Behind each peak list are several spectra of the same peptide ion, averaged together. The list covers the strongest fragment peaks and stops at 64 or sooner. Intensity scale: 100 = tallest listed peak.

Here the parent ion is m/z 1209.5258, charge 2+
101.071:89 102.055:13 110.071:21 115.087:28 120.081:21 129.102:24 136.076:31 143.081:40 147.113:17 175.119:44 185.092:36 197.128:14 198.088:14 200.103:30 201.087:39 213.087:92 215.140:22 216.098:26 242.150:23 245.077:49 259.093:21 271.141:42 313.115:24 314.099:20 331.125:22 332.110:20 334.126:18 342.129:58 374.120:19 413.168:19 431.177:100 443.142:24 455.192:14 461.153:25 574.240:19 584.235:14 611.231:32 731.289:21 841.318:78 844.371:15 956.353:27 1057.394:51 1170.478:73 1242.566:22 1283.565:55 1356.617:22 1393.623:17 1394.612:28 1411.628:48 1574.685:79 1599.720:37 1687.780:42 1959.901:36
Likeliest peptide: AAQSDEELYQIITDTEGTPDEA with a sodium ion in place of a proton (+21.982 Da) (unlocalised) (prob. 0.99)
From protein: Nitrogen regulatory protein (ptsN, P69829)
Protein positions: 142-163
Labelled peaks: y3 334.126, y4 431.177, y8 841.318, y9 956.353, y10 1057.394, y11 1170.478, y12 1283.565, y13 1411.628, y14 1574.685, y15 1687.780, b2 143.081, b3 271.141, b7 731.289, b8 844.371, y2-H2O 201.087, y4-H2O 413.168, y13-H2O 1393.623, y13-NH3 1394.612, b5-H2O 455.192, b6-H2O 584.235, a2 115.087, internal-PD-CO 185.092, internal-IT-H2O 197.128, internal-QS-H2O 198.088, internal-AQ 200.103, internal-PD 213.087, internal-IT 215.140, internal-QS 216.098, internal-QI 242.150, internal-DE 245.077, internal-EE 259.093, internal-QSD-H2O 313.115, internal-SDE-H2O 314.099, internal-QSD 331.125, internal-SDE 332.110, internal-PDE 342.129, internal-DEE 374.120, internal-SDEE 461.153, imm(Q) 101.071, imm(E) 102.055, imm(Y) 136.076

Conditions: Sample from Escherichia coli. Fragmented by HCD.